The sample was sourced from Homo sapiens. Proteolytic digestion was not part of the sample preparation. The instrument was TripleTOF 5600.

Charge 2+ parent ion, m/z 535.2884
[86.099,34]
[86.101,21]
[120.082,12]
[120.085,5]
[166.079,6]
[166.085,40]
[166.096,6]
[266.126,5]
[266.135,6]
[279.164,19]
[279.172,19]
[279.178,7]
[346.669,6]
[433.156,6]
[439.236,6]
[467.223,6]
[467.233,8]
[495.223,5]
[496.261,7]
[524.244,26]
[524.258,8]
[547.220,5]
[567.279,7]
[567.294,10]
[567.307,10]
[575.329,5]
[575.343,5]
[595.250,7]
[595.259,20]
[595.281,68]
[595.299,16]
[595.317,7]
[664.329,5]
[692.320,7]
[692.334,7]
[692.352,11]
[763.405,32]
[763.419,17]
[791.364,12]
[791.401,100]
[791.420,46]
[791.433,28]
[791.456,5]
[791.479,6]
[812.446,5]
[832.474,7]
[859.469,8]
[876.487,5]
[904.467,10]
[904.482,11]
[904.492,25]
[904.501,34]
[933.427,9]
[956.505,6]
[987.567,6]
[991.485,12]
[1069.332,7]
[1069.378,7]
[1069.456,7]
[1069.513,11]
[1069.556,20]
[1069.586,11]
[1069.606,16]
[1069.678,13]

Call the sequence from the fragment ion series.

The precursor is at m/z 535.2884, its charge is 2+, and its neutral mass is 1068.562 Da.

The b ions, taken from the N-terminus, build up from a proton (1.007):
b? 467.223: +466.216 = a gap that this step does not resolve
b? 524.244: +57.021 = G
b? 595.281: +71.037 = A
b? 692.334: +97.053 = P
b? 791.401: +99.067 = V
b? 904.492: +113.091 = L/I
MH+ - H2O - last b ion: 147.07 = F

Sequence with mass gaps: <gap 466.216>GAPVLF. I and L are not distinguished.

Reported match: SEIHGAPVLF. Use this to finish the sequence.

466.216: SEIH, 466.218 by calculation
Total: 1068.560 Da calculated, 1068.562 Da from the precursor.

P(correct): 99%
Annotated peaks: 166.085 y1; 279.172 y2; 467.223 b4; 524.244 b5; 595.281 b6; 692.334 b7; 346.669 b7++; 791.401 b8; 904.492 b9; 567.279 a6; 664.329 a7; 763.405 a8; 876.487 a9; 1069.556 precursor; 266.126 internal-HGA; 120.082 imm(F)